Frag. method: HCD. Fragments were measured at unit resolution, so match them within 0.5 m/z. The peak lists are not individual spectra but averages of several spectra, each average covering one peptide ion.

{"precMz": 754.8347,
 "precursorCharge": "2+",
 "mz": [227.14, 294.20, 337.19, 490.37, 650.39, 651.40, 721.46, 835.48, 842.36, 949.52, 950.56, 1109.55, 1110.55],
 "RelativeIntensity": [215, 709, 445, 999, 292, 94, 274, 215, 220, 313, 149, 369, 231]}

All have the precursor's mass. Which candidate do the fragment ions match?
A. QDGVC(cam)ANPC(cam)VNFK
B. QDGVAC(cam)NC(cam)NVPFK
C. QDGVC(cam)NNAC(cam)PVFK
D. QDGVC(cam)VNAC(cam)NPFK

(C)
Matched ions (b and y): 4 for A, 3 for B, 7 for C and 3 for D.

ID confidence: almost certain
Explained peaks: b2-17 = 227.14 | y2 = 294.20 | y4 = 490.37 | y5 = 650.39 | y5 M+1 = 651.40 | y6 = 721.46 | y7 = 835.48 | b8-17 = 842.36 | y8 = 949.52 | y8 M+1 = 950.56 | y9 = 1109.55 | y9 M+1 = 1110.55